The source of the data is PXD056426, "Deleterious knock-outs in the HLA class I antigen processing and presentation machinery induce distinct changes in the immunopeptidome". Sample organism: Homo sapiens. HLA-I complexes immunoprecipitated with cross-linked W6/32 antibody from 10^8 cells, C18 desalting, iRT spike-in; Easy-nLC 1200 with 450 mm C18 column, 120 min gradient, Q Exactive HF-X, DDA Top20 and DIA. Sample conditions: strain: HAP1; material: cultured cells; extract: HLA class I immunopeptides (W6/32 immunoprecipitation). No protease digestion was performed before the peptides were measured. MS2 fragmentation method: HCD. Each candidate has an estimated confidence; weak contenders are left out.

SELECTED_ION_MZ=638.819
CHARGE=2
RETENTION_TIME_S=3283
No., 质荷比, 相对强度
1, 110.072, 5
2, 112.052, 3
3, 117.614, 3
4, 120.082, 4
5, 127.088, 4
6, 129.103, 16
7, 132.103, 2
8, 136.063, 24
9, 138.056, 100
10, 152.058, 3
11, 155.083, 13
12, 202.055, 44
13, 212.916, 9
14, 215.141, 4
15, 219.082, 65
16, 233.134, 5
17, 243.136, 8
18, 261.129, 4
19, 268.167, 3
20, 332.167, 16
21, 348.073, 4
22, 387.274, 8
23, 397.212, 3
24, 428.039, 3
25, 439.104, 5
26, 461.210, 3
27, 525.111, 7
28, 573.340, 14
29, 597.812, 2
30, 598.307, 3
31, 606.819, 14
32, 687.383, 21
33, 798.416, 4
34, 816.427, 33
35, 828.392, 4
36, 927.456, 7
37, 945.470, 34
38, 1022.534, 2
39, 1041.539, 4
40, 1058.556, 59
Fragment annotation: {"y1": 132.103, "b2-64": 155.083, "internal-LE-28": 215.141, "b2": 219.082, "internal-M(ox)L-28": 233.134, "internal-LE": 243.136, "internal-M(ox)L": 261.129, "b3-64": 268.167, "b3": 332.167, "y3": 387.274, "b4-64": 397.212, "b4": 461.210, "y5": 573.340, "precursor-64^2": 606.819, "y6": 687.383, "y7-18": 798.416, "y7": 816.427, "y8-18": 927.456, "y8": 945.470, "y9": 1058.556}
Top hit: AM(ox)LEENGERVL [99%]
Modified residues: oxidation on M2 | Chemical formula: C52H89N15O20S | Calculated monoisotopic mass: 1275.6129 Da | Backbone bonds with an ion: 7 of 10 | From protein: NudC domain-containing protein 3 (NUDCD3, Q8IVD9) | Organism: Homo sapiens | Residues the ladder does not order: A1-M2, G7-E8, R9-V10